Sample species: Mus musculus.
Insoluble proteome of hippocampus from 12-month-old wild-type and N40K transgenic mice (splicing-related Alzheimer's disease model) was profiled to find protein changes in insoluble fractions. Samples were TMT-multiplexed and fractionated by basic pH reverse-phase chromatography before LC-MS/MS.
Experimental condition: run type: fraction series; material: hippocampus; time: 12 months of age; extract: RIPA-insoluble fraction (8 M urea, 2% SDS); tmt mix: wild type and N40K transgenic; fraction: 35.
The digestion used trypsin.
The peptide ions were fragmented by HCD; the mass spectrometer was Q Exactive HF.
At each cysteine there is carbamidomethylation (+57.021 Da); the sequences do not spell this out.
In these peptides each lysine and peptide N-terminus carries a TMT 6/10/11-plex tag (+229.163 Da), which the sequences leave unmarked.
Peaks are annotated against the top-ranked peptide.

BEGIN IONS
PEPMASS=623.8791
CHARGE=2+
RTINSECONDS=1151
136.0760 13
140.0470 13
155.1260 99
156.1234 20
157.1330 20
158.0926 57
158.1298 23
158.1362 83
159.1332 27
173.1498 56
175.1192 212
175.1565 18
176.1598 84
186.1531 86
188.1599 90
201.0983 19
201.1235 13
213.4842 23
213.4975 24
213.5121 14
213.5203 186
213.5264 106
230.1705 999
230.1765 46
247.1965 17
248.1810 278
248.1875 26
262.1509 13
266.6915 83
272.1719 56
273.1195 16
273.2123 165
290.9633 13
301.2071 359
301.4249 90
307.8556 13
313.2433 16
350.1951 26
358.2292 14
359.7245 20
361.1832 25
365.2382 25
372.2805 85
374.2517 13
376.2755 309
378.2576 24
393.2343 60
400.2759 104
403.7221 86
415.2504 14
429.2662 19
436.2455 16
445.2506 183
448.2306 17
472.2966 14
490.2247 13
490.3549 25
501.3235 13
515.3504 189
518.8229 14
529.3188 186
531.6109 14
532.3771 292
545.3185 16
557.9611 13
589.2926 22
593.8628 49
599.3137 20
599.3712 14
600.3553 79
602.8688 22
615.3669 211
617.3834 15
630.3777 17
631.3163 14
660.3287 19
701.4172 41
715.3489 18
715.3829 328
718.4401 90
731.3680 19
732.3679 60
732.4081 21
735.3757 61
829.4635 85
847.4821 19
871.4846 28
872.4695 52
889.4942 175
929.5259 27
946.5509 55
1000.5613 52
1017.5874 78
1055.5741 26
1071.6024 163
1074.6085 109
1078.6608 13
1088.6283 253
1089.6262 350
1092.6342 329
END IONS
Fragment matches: 230.1705 is intact tag, 301.2071 is b1, 715.3829 is b5, 376.2755 is y1, 532.3771 is y2, 615.3669 is parent-NH3++, 515.3504 is y2-NH3, 529.3188 is b3, 273.2123 is a1, 400.2759 is b2, 718.4401 is y4, 372.2805 is a2, 600.3553 is b4, 946.5509 is y6, 701.4172 is y4-NH3, 871.4846 is b6, 929.5259 is y6-NH3, 359.7245 is y4++, 847.4821 is y5, 630.3777 is y3-NH3, 436.2455 is b6++, 501.3235 is a3
Peptide call: AVEADRK (confident, 99%)
Modifications: only the fixed ones
Precursor error: -0.8 ppm
Explained intensity: 44%
Backbone bonds with an ion: 6 of 6
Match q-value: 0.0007
Protein match: Sorbin and SH3 domain containing 1 (Sorbs1, A0A5F8MPJ2)
Protein positions: 1096-1102
Taxon: Mus musculus
Precursor neutral mass: 1245.744 Da
Residues the ladder does not order: none